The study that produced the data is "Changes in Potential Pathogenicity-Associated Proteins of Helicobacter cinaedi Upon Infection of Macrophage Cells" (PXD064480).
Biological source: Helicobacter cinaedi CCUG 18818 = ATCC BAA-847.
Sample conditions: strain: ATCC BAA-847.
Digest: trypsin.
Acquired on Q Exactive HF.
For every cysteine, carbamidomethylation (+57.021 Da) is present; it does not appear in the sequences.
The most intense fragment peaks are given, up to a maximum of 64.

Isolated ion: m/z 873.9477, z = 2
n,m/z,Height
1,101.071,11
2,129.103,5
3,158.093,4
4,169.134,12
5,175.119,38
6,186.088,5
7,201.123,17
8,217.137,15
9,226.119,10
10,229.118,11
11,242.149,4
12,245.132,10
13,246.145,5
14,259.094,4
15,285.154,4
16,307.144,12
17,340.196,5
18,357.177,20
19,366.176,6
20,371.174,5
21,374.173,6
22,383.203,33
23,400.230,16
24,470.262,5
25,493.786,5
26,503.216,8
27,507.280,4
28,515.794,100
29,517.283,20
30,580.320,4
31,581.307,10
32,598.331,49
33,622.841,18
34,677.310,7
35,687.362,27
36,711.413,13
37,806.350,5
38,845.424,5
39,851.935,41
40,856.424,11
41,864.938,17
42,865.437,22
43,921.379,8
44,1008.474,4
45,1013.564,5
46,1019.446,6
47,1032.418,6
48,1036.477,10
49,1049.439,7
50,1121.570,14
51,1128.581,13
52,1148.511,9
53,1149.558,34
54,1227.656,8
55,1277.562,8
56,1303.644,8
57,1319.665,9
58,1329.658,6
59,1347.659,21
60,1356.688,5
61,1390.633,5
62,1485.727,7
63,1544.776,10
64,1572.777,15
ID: LMEEVDRYIPTPQR, probability 99%
Modified residues: none; Chemical formula: C76H123N21O24S; Precursor mass error: +2.2 ppm; Share of listed intensity explained: 68%; Cleavages seen: 8 of 13; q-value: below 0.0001; Source protein: Elongation factor Tu (tuf, A0AAI8QHM7); Species: Helicobacter cinaedi; Observed mass: 1745.881 Da; Residues the ladder does not order: L1-M2, V5-D6, R7-Y8, P10-T11, P12-Q13
What each peak is: 515.79 [y8++], 598.33 [y5], 175.12 [y1], 1149.56 [b9], 383.20 [y3-NH3], 687.36 [y11++], 865.44 [prec-NH3++], 1347.66 [b11], 622.84 [y10++], 864.94 [prec-H2O++], 400.23 [y3], 217.14 [a2], 1572.78 [b13], 1121.57 [a9], 1128.58 [y9-NH3], 711.41 [y6], 101.07 [Imm-Q], 245.13 [b2], 226.12 [int PQ], 1544.78 [a13], 1036.48 [b8], 581.31 [y5-NH3], 1319.67 [a11], 1227.66 [y10-NH3], 503.22 [b4], 1485.73 [y12-NH3], 1329.66 [b11-H2O], 374.17 [b3], 1019.45 [b8-NH3], 1356.69 [y11-NH3], 158.09 [y1-NH3], 507.28 [y8-NH3++], 259.09 [int EE], 580.32 [y5-H2O]
Probably mixed in: DLQIEVQDECPICK (2+), giving 229.12 [b2], 307.14 [y2], 357.18 [b3], 470.26 [b4], 517.28 [y4], 677.31 [y5], 806.35 [y6], 921.38 [y7], 1049.44 [y8], 1148.51 [y9], 1390.63 [y11]